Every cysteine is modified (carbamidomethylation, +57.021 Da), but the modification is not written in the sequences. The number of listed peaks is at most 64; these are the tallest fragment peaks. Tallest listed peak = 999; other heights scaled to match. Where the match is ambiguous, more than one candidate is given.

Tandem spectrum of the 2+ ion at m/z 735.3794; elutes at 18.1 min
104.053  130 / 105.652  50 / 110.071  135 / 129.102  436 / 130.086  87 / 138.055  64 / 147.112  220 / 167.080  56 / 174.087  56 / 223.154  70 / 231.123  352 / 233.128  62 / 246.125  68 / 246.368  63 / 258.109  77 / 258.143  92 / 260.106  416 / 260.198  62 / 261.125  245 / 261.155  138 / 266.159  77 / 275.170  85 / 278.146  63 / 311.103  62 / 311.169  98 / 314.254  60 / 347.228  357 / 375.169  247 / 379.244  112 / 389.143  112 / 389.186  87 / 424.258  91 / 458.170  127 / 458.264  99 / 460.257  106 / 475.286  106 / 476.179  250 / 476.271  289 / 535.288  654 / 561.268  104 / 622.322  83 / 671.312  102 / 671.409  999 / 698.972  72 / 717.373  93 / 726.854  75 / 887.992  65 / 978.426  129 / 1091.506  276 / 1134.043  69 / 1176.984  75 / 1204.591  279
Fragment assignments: 147.11 (y1), 261.16 (y2), 978.43 (y8), 1091.51 (y9), 1204.59 (y10), 266.16 (b2), 379.24 (b3), 129.10 (y1-H2O), 130.09 (y1-NH3), 726.85 (precursor-NH3^2), 110.07 (immonium H)
Shortlist:
- KHILNQSDCINK (prob. 0.90)
Modifications: only the fixed ones; Chemical formula: C61H104N20O20S; Matched intensity: 23%; Backbone bonds with an ion: 5 of 11; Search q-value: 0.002; Neutral mass: 1468.744 Da

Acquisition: The analysed material came from Mytilus edulis. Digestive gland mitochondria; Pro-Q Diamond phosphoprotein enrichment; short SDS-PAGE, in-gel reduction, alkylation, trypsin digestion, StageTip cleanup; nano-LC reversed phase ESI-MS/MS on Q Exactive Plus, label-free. Enzyme: trypsin.